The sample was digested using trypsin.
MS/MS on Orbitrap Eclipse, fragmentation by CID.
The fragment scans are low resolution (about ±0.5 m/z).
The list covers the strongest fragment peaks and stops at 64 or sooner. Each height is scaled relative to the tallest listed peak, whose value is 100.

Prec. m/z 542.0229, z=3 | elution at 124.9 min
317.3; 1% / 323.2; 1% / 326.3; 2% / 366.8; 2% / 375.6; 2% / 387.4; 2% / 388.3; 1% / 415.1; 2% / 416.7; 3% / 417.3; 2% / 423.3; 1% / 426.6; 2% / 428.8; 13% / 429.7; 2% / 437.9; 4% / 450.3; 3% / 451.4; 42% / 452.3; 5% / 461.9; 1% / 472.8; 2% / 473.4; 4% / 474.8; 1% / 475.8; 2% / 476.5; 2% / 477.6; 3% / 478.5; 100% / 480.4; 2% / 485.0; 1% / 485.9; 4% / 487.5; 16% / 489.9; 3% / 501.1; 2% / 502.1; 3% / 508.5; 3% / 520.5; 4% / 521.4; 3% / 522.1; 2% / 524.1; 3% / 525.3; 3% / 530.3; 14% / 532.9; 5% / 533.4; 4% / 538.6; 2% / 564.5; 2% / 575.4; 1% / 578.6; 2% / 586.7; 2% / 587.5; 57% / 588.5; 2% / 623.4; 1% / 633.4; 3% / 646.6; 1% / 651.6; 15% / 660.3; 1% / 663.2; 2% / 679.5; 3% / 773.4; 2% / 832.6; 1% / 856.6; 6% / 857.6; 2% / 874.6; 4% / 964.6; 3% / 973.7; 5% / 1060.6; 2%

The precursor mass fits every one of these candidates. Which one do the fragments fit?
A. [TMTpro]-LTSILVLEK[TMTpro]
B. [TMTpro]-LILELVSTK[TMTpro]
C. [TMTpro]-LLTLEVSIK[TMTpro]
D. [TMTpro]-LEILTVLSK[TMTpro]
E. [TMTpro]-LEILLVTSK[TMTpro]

It's D: [TMTpro]-LEILTVLSK[TMTpro].

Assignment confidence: 99%
Identified fragments: b6-18^2 = 478.5, b8^2 = 587.5, y1 = 451.4, b6^2 = 487.5, y3 = 651.6, y7-18^2 or b2-17 = 530.3, b5-18^2 = 428.8, b5-18 = 856.6, b6 = 973.7, y1 iso1 = 452.3, b5 = 874.6, b5^2 = 437.9, y2-18 = 520.5, y6 = 964.6, b5-18 iso1 = 857.6